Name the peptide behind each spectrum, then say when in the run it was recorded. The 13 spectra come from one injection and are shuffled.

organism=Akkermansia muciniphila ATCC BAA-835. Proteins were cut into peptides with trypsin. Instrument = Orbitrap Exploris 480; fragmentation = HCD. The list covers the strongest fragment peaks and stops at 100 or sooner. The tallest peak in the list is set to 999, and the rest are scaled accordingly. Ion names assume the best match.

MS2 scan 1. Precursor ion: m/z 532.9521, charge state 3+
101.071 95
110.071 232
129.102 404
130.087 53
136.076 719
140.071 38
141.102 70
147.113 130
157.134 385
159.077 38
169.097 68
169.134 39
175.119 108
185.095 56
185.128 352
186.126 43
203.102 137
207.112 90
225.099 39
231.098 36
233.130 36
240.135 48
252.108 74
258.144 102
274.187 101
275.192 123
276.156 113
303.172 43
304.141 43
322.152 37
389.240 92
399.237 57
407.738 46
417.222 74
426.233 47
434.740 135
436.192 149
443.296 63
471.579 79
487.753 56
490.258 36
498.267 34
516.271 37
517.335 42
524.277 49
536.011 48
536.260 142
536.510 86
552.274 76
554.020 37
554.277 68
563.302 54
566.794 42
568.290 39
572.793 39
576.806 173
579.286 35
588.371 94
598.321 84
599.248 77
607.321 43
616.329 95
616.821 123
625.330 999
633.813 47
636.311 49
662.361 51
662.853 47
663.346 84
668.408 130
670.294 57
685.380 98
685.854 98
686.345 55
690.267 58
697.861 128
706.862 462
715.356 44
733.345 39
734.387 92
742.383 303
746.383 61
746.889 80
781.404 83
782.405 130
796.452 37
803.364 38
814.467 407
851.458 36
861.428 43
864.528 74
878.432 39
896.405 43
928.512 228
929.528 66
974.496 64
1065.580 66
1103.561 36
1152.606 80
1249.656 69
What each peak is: y1 +K 147.113; y2 +E 276.156; y3 +I 389.240; y4 +K 517.335; y5 +A 588.371; y7 +PE 814.467; y7++ 407.738; y8 +N 928.512; y9 +H 1065.580; y10 +S 1152.606; y10++ 576.806; y11 +P 1249.656; y11++ 625.330; y11+++ 417.222; y12++ +Y 706.862; y12+++ 471.579; y13++ +A 742.383; b2 +IA 185.128; y1-H2O 129.102; y1-NH3 130.087; y2-H2O 258.144; y7-H2O 796.452; y10-NH3++ 568.290; y11-H2O++ 616.329; y11-NH3++ 616.821; y12-H2O++ 697.861; a2 157.134; internal SH 225.099; internal HN 252.108; internal PSH-H2O 304.141; internal PSH 322.152; internal PEAK 426.233; internal PSHN 436.192; Imm-H 110.071; Imm-Y 136.076
Matches:
1. IAYPSHNPEAKIEK | 99%
Likely interfering peptide: APSPAPAAAPVPQPAKK [z=3] - b2 169.097; y4 443.296; b8 663.346; y6 668.408; b9 734.387; y8 864.528
RT (min): 12.6

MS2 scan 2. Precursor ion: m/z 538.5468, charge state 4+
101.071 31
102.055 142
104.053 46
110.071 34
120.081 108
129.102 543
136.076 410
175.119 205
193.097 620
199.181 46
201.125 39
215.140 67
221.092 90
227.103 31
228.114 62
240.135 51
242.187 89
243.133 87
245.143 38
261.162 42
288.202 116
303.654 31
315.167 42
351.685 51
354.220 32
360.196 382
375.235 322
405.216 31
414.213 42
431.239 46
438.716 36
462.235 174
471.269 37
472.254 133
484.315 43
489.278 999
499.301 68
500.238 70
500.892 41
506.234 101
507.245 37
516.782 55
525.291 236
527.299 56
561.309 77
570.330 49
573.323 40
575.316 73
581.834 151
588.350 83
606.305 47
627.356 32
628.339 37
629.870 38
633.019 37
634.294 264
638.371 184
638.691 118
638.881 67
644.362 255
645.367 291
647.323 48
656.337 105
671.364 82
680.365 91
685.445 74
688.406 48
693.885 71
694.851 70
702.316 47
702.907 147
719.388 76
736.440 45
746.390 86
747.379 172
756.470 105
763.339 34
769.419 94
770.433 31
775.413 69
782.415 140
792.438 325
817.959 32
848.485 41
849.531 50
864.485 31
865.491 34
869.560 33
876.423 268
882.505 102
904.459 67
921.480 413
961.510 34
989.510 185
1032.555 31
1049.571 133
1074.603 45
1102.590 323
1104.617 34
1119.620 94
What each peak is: y1 +R 175.119; y2 +I 288.202; y3 +S 375.235; y4 +N 489.278; y4++ 245.143; y5 +V 588.350; y6 +G 645.367; y7 +F 792.438; y8 +E 921.480; y9 +K 1049.571; y9++ 525.291; y10++ +L 581.834; y11++ +I 638.371; y16+++ 644.362; b2 +GY 221.092; b4 +ER 506.234; b5 +Q 634.294; b6 +I 747.379; b7 +E 876.423; b7++ 438.716; b8 +I 989.510; b9 +L 1102.590; b11++ +KE 680.365; b13++ +FG 782.415; y4-H2O 471.269; y4-NH3 472.254; y5-H2O 570.330; y6-H2O 627.356; y6-NH3 628.339; y7-NH3 775.413; y8-NH3 904.459; y9-NH3 1032.555; y9-NH3++ 516.782; y10-NH3++ 573.323; y12-H2O++ 693.885; b11-H2O++ 671.364; a2 193.097; a6 719.388; a8 961.510; a9 1074.603; internal SI 201.125; internal IE-CO 215.140; internal LK 242.187; internal IE 243.133; internal NSI 315.167; internal KEF 405.216; internal ERQ 414.213; internal KEFG 462.235; internal EILK 484.315; Imm-Q 101.071; Imm-E 102.055; Imm-F 120.081; Imm-Y 136.076
Matches:
1. GYERQIEILKEFGVNSIR | 99%
RT (min): 36.9

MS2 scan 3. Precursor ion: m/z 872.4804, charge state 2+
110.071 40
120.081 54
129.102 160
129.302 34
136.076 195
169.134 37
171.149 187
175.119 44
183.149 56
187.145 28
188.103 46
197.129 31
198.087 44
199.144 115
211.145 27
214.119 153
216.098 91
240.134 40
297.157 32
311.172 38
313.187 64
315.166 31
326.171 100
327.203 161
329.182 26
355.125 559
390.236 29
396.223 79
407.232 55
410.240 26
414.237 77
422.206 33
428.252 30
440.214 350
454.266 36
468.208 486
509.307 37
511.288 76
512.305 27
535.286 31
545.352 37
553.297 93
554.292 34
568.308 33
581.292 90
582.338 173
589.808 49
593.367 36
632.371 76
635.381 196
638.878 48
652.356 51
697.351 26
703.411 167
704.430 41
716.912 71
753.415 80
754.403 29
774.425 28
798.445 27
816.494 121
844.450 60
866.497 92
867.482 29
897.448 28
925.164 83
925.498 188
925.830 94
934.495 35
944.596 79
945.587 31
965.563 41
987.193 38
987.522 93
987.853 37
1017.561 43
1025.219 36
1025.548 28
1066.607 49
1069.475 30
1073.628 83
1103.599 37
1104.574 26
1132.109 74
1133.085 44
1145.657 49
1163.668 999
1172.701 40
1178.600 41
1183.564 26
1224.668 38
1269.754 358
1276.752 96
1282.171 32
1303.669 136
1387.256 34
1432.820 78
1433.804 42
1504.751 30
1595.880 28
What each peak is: y3 +KDK 390.236; y4 +Y 553.297; y5 +V 652.356; y6 +T 753.415; y7 +I 866.497; y8 +V 965.563; y9 +T 1066.607; y10 +P 1163.668; y10++ 582.338; y11 +L 1276.752; y11++ 638.878; b4 355.125; b5 +L 468.208; b6 +L 581.292; y1-H2O 129.102; y4-H2O 535.286; y10-H2O 1145.657; a5 440.214; internal PTVIT 512.305; Imm-Y 136.076
Matches:
1. [-17.0265]-QAGDLLPTVITVYKDK | 99%
Likely interfering peptide: VVNTLGEPIDGKGPIEAEAYYPVEKIASGIISR [z=4] - y1 175.119; b2 199.144; b3 313.187; b4 414.237; y6 632.371; y7 703.411; y8 816.494; y10 1073.628; y11 1172.701; y12 1269.754; y13 1432.820; y14 1595.880
RT (min): 42.0

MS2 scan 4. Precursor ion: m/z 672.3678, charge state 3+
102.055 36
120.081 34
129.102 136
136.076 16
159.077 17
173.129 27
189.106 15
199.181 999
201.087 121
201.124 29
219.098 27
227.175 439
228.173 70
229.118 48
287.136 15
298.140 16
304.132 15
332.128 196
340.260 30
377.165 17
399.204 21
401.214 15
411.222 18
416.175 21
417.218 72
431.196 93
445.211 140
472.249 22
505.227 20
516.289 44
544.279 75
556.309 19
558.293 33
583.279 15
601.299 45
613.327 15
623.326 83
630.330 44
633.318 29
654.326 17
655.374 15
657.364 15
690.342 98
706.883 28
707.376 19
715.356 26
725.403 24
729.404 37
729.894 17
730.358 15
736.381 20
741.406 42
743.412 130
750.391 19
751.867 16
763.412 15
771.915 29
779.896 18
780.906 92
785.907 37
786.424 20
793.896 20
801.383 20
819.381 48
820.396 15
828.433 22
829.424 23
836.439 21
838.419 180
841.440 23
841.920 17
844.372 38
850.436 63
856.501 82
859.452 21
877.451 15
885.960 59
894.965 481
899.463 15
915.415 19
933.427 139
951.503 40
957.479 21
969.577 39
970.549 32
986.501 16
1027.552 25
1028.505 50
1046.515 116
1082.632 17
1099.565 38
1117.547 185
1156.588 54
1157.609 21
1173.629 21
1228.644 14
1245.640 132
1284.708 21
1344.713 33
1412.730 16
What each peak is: y2 +EA 219.098; y4 +SA 377.165; y6 +GA 505.227; y7 +K 633.318; y8 +G 690.342; y9 +E 819.381; y10 +N 933.427; y11 +I 1046.515; y12 +A 1117.547; y13 +K 1245.640; y13++ 623.326; y14 +V 1344.713; y15++ +I 729.404; y16++ +C 780.906; y17++ +D 838.419; y18++ +L 894.965; y19++ +I 951.503; b2 +LI 227.175; b3 +L 340.260; b5 +DC 558.293; b9 969.577; y2-H2O 201.087; y9-H2O 801.383; y10-H2O 915.415; y11-H2O 1028.505; y17-H2O++ 829.424; y18-H2O++ 885.960; a2 199.181; internal AS 159.077; internal LD-CO 201.124; internal LD 229.118; internal GASA 287.136; internal LDC 332.128; internal DCIV 431.196; internal ILDC 445.211; Imm-E 102.055
Matches:
1. LILDCIVKAINEGKGASAEA | 99%
RT (min): 44.4

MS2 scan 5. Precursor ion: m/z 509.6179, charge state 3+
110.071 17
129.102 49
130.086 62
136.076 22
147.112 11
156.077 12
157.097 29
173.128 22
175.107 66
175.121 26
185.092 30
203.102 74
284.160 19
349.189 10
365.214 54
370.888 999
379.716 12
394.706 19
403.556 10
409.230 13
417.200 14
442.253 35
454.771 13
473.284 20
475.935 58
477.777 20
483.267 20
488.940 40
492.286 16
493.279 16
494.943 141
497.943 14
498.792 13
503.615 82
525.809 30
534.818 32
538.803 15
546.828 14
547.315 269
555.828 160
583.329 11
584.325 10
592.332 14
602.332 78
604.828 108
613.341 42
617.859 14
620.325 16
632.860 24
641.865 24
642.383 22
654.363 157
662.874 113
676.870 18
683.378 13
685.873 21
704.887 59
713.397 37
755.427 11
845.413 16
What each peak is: y1 +R 175.121; y4 +QGI 473.284; y5 +E 602.332; y6++ +R 379.716; y9++ +PVR 555.828; y10++ +D 613.341; y10+++ 409.230; y11++ +V 662.874; y11+++ 442.253; y12++ +T 713.397; y12+++ 475.935; b2 +TT 203.102; b4 +VD 417.200; b11++ 620.325; b12++ +I 676.870; y5-H2O 584.325; y8-NH3++ 498.792; y9-H2O++ 546.828; y9-NH3++ 547.315; y10-NH3++ 604.828; y11-NH3++ 654.363; y12-NH3++ 704.887; b2-H2O 185.092; b3-H2O 284.160; a2 175.107; precursor-H2O+++ 503.615
Matches:
1. TTVDPVRREQGIR | 99%
RT (min): 10.6

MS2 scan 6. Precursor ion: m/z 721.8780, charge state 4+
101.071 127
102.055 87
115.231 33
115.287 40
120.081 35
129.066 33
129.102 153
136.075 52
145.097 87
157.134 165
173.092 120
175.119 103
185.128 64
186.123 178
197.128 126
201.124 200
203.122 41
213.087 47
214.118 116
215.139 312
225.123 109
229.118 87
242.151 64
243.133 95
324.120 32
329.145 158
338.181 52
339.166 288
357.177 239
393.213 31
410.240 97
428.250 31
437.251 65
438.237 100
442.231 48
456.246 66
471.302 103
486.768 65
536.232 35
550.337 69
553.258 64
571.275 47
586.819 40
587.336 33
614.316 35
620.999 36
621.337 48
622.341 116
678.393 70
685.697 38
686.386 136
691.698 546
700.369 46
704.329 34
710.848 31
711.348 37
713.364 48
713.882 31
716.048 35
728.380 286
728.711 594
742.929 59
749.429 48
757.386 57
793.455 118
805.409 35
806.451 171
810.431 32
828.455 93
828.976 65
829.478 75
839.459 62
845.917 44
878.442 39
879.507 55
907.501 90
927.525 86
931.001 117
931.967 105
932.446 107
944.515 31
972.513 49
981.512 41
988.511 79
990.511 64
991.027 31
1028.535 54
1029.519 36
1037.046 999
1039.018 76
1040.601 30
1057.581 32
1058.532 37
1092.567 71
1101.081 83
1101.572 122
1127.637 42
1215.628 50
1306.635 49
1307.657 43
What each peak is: y1 +R 175.119; y8++ 438.237; y9 +P 972.513; y9++ 486.768; y11++ +SI 586.819; y12++ +A 622.341; y13++ +K 686.386; y14++ +L 742.929; y15++ +T 793.455; y16++ +A 828.976; y17++ +T 879.507; y18++ +C 931.001; y18+++ 620.999; y19++ +D 988.511; y20++ +P 1037.046; y20+++ 691.698; y21++ +Q 1101.081; y23+++ +DI 810.431; b2 +EI 243.133; b3 +N 357.177; b4 +V 456.246; b5 +D 571.275; y20-NH3++ 1028.535; y21-NH3++ 1092.567; b2-H2O 225.123; b3-H2O 339.166; b5-H2O 553.258; a1 102.055; a2 215.139; a4 428.250; internal TA-CO 145.097; internal TA 173.092; internal NV-CO 186.123; internal SI 201.124; internal PD 213.087; internal NV 214.118; internal DI 229.118; internal IQ 242.151; internal NVD 329.145; internal INVD 442.231; Imm-Q 101.071; y18+++ isotope 621.337; y16++ isotope 829.478
Matches:
1. EINVDIQPDCTATLKASIPAETTAARR | 99%
Likely interfering peptide: AIDTLKLEGDEATGAQIVYR [z=3] - b2 185.128; y2 338.181; y3 437.251; y4 550.337; y5 678.393; y6 749.429; y7 806.451; y8 907.501
RT (min): 30.0

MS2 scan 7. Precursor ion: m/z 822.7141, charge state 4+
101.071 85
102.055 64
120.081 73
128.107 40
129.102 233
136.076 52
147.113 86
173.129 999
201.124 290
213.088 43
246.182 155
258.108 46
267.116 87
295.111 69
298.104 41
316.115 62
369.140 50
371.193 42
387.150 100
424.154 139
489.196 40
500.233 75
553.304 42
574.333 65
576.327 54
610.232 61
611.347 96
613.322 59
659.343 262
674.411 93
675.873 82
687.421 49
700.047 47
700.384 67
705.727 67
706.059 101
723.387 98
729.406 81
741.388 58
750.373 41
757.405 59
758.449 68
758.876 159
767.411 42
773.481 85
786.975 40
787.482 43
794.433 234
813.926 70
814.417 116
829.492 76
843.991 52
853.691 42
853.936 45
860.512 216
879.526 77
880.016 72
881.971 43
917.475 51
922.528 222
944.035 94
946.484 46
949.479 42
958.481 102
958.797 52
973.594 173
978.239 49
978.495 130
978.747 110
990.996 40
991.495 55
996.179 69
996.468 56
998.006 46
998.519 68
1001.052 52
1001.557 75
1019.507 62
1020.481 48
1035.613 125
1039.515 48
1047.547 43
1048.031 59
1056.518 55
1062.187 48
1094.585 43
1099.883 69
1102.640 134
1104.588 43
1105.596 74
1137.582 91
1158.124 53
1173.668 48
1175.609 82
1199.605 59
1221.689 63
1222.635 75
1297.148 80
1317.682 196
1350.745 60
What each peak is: y1 +K 147.113; y2 +V 246.182; y3++ +V 173.129; y6 +DTL 674.411; y7 +V 773.481; y8 +S 860.512; y9 +L 973.594; y11 +AE 1173.668; b10 1102.640; b15++ 786.975; b16++ +N 843.991; b17++ +A 879.526; b18++ +E 944.035; b19++ +N 1001.052; b20+++ +N 705.727; b21+++ +A 729.406; b22++ +E 1158.124; y1-H2O 129.102; y14-NH3++ 757.405; b3-H2O++ 120.081; Imm-E 102.055; Imm-Y 136.076; b20+++ isotope 706.059; b15++ isotope 787.482; b19++ isotope 1001.557
Matches:
1. KGAYLLNKTLKSALANAENNAELSVDTLVVK | 99%
Likely interfering peptide: YMEWLKAFWSRK [z=2] - b2 295.111; b3 424.154; y4 576.327; b4 610.232; y6 794.433; y7 922.528; y8 1035.613; y9 1221.689
RT (min): 41.6

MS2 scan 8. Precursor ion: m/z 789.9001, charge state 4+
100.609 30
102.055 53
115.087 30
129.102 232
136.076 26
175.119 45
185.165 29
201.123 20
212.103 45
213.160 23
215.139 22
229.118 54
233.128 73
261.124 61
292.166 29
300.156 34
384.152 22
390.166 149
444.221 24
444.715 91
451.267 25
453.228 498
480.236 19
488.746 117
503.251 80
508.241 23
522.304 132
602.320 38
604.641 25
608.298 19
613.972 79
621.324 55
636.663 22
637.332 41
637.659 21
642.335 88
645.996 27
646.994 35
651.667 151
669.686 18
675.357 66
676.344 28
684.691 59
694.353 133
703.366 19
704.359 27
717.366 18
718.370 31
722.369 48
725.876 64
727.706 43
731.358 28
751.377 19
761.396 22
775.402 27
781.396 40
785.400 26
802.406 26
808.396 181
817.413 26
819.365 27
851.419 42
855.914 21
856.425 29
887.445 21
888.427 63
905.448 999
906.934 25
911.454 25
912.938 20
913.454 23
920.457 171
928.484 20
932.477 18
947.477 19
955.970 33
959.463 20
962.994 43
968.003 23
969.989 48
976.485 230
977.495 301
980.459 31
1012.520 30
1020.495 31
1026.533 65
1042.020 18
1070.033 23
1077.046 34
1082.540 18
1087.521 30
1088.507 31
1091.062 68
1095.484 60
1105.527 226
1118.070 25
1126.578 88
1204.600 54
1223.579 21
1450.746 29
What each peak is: y1 +R 175.119; y3 +YI 451.267; y4 +A 522.304; y5 +D 637.332; y6 +G 694.353; y7 +N 808.396; y8 +P 905.448; y8++ 453.228; y9 +A 976.485; y9++ 488.746; y10 +E 1105.527; y11 +V 1204.600; b2 +KY 292.166; b4 +SE 508.241; b5 +L 621.324; b6 +T 722.369; b7 +E 851.419; b8 +E 980.459; b9 +D 1095.484; b10 +K 1223.579; b11++ +K 676.344; b12 +V 1450.746; b12++ 725.876; b15++ +PYE 920.457; b15+++ 613.972; b16+++ +I 651.667; b17++ +V 1026.533; b17+++ 684.691; b18++ +E 1091.062; b18+++ 727.706; b19++ +A 1126.578; b19+++ 751.377; y8-H2O 887.445; y8-NH3 888.427; y8-H2O++ 444.221; y8-NH3++ 444.715; y9-NH3 959.463; y9-NH3++ 480.236; y10-H2O 1087.521; y10-NH3 1088.507; b6-H2O 704.359; b12-NH3++ 717.366; b15-H2O++ 911.454; b18-NH3++ 1082.540; precursor-H2O++++ 785.400; internal IV-CO 185.165; internal VE-CO 201.123; internal PN 212.103; internal IV 213.160; internal LT 215.139; internal VE 229.118; internal PY-CO 233.128; internal PY 261.124; internal VEA 300.156; internal PNGD 384.152; internal PYE 390.166; internal PYEI 503.251; internal PYEIV 602.320; internal PYEIVE 731.358; Imm-E 102.055; Imm-Y 136.076
Matches:
1. KYSELTEEDKKVPYEIVEAPNGDAYIR | 99%
RT (min): 27.6

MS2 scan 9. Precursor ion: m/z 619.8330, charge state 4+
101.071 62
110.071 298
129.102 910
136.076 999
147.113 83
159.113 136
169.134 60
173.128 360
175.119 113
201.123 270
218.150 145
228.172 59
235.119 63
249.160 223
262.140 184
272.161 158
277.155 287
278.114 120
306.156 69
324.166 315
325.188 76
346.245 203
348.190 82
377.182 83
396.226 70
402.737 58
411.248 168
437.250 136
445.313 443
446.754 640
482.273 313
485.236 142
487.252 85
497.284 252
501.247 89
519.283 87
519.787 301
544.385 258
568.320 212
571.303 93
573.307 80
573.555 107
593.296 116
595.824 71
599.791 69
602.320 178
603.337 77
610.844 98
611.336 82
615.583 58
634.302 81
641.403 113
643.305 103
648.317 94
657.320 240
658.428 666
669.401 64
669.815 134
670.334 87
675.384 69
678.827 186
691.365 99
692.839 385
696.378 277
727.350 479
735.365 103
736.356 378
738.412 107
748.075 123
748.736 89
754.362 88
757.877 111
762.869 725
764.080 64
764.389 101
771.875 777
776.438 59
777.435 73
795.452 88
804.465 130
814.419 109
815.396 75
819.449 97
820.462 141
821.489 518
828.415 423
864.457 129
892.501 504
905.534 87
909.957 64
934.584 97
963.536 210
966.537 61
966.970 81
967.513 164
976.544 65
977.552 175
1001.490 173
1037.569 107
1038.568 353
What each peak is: y1 +K 147.113; y2 +A 218.150; y3 +K 346.245; y4 +V 445.313; y5 +V 544.385; y6 +N 658.428; y7 +Y 821.489; y7++ 411.248; y14++ 738.412; y21+++ 764.080; y21++++ 573.307; b3 +SVH 324.166; b4 +I 437.250; b9 1001.490; b9++ 501.247; b11++ +PS 593.296; b12++ +Q 657.320; b13++ +A 692.839; b14++ +S 736.356; b15++ +A 771.875; b16++ +L 828.415; b17++ +Y 909.957; b18++ +N 966.970; y1-H2O 129.102; y2-NH3 201.123; y6-NH3 641.403; y7-NH3 804.465; y7-NH3++ 402.737; b3-H2O 306.156; b12-H2O++ 648.317; b14-H2O++ 727.350; b15-H2O++ 762.869; a2 159.113; internal VK 228.172; internal HP 235.119; internal LY-CO 249.160; internal LY 277.155; internal YN 278.114; internal ALY 348.190; internal YNV 377.182; Imm-Q 101.071; Imm-H 110.071; Imm-Y 136.076; y21++++ isotope 573.555
Matches:
1. SVHINQQGHPSQASALYNVVKAK | 99%
Likely interfering peptide: TVAFKASSALKD [z=2] - y2 262.140; b3 272.161; y7 691.365; b10 976.544; y10 1037.569
RT (min): 20.5

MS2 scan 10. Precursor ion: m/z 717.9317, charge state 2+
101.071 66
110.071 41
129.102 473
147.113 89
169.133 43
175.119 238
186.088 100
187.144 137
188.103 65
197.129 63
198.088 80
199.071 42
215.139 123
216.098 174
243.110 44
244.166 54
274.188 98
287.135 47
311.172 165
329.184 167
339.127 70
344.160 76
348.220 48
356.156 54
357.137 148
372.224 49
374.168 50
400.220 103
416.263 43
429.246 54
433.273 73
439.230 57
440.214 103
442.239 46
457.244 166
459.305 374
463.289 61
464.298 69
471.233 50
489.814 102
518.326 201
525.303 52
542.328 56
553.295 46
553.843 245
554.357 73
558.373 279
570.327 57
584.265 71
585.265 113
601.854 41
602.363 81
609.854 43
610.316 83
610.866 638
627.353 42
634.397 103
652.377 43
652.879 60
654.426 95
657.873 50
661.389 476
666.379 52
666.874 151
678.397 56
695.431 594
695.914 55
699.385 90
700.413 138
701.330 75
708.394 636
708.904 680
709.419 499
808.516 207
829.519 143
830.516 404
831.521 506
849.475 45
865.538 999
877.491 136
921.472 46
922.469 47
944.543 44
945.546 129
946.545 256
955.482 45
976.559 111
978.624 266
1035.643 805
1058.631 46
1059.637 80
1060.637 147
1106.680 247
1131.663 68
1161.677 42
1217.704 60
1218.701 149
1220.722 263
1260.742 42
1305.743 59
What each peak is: y1 +R 175.119; y2 +V 274.188; y4 +GK 459.305; y5 +V 558.373; y6 +H 695.431; y7 +L 808.516; y8 +G 865.538; y8++ 433.273; y9 +L 978.624; y9++ 489.814; y10 +G 1035.643; y10++ 518.326; y11 +A 1106.680; y11++ 553.843; y12 +N 1220.722; y12++ 610.866; y13++ +T 661.389; b2 +LT 215.139; b3 +N 329.184; b4 +A 400.220; b5 +G 457.244; b6 +L 570.327; b7 +G 627.353; b9 +LH 877.491; b10 +V 976.559; b12 +GK 1161.677; b13 +V 1260.742; y13-NH3++ 652.879; b2-H2O 197.129; b3-H2O 311.172; b5-H2O 439.230; b5-NH3 440.214; b6-NH3 553.295; b7-NH3 610.316; a2 187.144; a4 372.224; a5 429.246; a6 542.328; precursor-NH3++ 709.419; internal NA 186.088; internal TN-CO 188.103; internal TN-H2O 198.088; internal TN 216.098; internal NAG 243.110; internal TNA 287.135; internal TNAG 344.160; Imm-H 110.071
Matches:
1. LTNAGLGLHVGKVR | 99%
RT (min): 18.2

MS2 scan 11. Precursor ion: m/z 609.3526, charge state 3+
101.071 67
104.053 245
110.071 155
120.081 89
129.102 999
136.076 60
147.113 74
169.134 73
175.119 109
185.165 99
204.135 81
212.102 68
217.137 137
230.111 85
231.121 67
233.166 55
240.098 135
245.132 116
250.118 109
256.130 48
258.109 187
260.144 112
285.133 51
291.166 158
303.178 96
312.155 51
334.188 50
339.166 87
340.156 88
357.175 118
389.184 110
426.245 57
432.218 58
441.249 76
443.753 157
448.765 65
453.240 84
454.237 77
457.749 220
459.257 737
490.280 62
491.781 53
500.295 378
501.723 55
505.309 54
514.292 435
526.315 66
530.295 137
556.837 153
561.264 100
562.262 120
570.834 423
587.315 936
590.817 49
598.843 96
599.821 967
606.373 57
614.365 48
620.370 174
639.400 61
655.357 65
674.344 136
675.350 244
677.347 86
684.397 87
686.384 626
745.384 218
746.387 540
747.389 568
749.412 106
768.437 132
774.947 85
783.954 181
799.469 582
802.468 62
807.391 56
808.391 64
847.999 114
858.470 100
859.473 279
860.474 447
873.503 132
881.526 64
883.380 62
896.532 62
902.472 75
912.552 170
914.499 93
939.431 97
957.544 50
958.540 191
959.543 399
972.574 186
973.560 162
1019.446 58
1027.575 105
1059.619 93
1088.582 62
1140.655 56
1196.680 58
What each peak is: y1 +K 147.113; y2 +G 204.135; y3 +S 291.166; y5 +PA 459.257; y6 +A 530.295; y7 +G 587.315; y8 +V 686.384; y9 +L 799.469; y10 +I 912.552; y11 +F 1059.619; y12 +H 1196.680; y12++ 598.843; y15++ +ELK 783.954; y16++ +K 847.999; b2 +MK 260.144; b3 +E 389.184; b7 914.499; b7++ 457.749; b8 +I 1027.575; b8++ 514.292; b9 +L 1140.655; b9++ 570.834; b10++ +V 620.370; b12++ +GA 684.397; b14++ +PA 768.437; y1-H2O 129.102; y5-H2O 441.249; y15-H2O++ 774.947; b6-H2O 749.412; internal PAS 256.130; internal LKHF 526.315; Imm-M 104.053; Imm-H 110.071; Imm-F 120.081
Matches:
1. MKELKHFILVGAPASGK | 99%
Likely interfering peptide: QEVIALEQER [z=2] - y1 175.119; b2 258.109; b3 357.175; y3 432.218; y4 561.264; y5 674.344; y6 745.384; y7 858.470
RT (min): 22.0

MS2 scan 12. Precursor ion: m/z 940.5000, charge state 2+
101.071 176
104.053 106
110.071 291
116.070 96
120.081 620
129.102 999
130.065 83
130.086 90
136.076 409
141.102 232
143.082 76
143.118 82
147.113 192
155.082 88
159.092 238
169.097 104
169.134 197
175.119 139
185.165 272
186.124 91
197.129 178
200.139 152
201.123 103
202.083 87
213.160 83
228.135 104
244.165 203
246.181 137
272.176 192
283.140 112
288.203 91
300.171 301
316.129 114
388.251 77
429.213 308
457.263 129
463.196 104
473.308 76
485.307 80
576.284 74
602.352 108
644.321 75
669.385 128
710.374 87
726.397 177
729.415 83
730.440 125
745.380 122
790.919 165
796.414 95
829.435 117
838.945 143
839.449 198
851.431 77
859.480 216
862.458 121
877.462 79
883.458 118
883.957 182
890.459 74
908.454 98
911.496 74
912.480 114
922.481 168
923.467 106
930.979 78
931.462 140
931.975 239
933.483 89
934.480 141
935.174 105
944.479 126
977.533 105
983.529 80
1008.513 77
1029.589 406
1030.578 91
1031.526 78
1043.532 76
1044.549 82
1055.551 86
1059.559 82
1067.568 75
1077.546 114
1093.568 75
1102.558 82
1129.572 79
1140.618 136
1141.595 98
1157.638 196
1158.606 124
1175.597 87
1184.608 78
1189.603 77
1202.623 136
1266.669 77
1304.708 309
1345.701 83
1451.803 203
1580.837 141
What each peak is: y1 +K 147.113; y2 +V 246.181; y5 +GGI 473.308; y6 +E 602.352; y7 +K 730.440; y8 +E 859.480; y10 +GI 1029.589; y11 +Q 1157.638; y12 +F 1304.708; y13 +F 1451.803; y13++ 726.397; y14 +E 1580.837; y14++ 790.919; y15++ +W 883.957; b2 +IW 300.171; b3 +E 429.213; b4 +F 576.284; y1-H2O 129.102; y1-NH3 130.086; y11-NH3 1140.618; a2 272.176; precursor-NH3++ 931.975; internal GGI 228.135; internal WEF 463.196; Imm-Q 101.071; Imm-F 120.081; Imm-W 159.092
Matches:
1. IWEFFQGIEKEGGIVK | 99%
RT (min): 41.5

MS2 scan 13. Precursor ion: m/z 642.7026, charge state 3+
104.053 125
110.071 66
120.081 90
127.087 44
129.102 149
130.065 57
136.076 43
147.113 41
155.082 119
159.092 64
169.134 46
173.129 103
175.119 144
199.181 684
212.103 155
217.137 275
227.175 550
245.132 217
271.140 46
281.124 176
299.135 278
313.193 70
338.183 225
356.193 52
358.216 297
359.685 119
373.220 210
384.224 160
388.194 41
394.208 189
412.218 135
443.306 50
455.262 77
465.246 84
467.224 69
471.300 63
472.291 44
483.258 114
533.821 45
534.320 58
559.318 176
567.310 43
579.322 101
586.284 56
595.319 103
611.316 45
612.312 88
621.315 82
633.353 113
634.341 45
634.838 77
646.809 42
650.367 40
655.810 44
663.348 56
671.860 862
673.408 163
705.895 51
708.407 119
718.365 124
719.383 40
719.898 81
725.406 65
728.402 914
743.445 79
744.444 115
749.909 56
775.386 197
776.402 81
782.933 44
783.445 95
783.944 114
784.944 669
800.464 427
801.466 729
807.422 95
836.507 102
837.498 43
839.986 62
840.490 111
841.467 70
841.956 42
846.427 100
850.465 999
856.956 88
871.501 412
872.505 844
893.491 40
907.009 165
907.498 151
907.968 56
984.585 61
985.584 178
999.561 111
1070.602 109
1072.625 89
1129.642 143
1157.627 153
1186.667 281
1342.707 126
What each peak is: y1 +R 175.119; y2 +Y 338.183; y3 +E 467.224; y4 +K 595.319; y5 +L 708.407; y6 +K 836.507; y7 +Y 999.561; y8 +A 1070.602; y9 +S 1157.627; y9++ 579.322; y11 +GQ 1342.707; y11++ 671.860; y12++ +L 728.402; y13++ +L 784.944; y14++ +M 850.465; y14+++ 567.310; y15++ +L 907.009; b2 +LL 227.175; b3 +M 358.216; b4 +L 471.300; y10-H2O++ 634.341; y10-NH3++ 634.838; y11-NH3++ 663.348; y14-H2O++ 841.467; y14-NH3++ 841.956; a2 199.181; a4 443.306; internal LM-CO 217.137; internal LM 245.132; Imm-M 104.053; Imm-Y 136.076
Matches:
1. LLMLLGQSAYKLKEYR | 99%
Likely interfering peptide: NKNHPCVIMWSLGNEAGPGQNFR [z=4] - y5 621.315; y6 718.365; y7 775.386; y8 846.427
RT (min): 31.2